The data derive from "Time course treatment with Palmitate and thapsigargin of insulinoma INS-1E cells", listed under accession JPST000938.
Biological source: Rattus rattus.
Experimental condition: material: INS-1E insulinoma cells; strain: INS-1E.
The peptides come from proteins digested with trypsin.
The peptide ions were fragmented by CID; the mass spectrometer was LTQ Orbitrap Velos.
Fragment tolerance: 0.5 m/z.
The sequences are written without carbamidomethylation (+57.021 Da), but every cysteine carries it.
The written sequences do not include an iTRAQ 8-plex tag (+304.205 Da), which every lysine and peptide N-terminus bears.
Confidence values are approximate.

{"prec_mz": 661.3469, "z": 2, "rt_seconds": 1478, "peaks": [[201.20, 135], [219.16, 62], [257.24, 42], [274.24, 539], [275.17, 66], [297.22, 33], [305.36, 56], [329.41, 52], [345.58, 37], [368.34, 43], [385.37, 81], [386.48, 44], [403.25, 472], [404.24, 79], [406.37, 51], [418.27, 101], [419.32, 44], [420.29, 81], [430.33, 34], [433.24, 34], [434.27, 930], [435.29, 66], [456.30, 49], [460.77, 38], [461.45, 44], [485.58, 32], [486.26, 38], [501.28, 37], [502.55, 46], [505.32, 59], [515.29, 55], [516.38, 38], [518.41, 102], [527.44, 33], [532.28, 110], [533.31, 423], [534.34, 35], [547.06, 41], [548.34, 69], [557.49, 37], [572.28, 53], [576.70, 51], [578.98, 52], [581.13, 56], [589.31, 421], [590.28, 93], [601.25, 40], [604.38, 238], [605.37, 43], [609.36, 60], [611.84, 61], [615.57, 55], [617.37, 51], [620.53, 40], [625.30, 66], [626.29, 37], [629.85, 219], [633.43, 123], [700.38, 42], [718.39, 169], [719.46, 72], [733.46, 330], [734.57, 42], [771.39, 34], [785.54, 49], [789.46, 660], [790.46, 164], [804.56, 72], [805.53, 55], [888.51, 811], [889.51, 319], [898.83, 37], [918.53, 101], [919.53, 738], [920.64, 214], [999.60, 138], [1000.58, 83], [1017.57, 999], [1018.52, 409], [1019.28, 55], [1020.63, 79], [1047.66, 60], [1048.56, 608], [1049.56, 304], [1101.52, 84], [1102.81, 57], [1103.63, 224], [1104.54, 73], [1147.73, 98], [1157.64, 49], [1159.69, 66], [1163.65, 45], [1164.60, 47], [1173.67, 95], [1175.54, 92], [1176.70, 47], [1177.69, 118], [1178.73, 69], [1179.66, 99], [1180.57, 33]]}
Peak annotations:
| m/z | ion |
|---|---|
| 257.24 | y2-NH3 |
| 274.24 | y2 |
| 403.25 | y3 |
| 404.24 | y3 13C |
| 406.37 | a1 |
| 434.27 | b1 |
| 435.29 | b1 13C |
| 501.28 | y4-NH3 |
| 505.32 | a2 |
| 515.29 | b2-H2O |
| 518.41 | y4 |
| 533.31 | b2 |
| 534.34 | b2 13C |
| 572.28 | y5-NH3 |
| 589.31 | y5 |
| 590.28 | y5 13C |
| 604.38 | b3 |
| 605.37 | b3 13C |
| 700.38 | y6-H2O |
| 718.39 | y6 |
| 719.46 | y6 13C |
| 733.46 | b4 |
| 734.57 | b4 13C |
| 771.39 | y7-H2O |
| 789.46 | y7 |
| 790.46 | y7 13C |
| 804.56 | b5 |
| 888.51 | y8 |
| 889.51 | y8 13C |
| 919.53 | b6 |
| 920.64 | b6 13C |
| 1048.56 | b7 |
| 1049.56 | b7 13C |
| 1147.73 | b8 |
Best match: EVAEADEVR
Estimated probability: 99%
Modifications: only the fixed ones | Elemental formula: C48[13C]7H92N15[15N]O21 | Monoisotopic mass: 1320.6828 Da | Precursor error: -2.7 ppm | Bonds covered: 8 of 8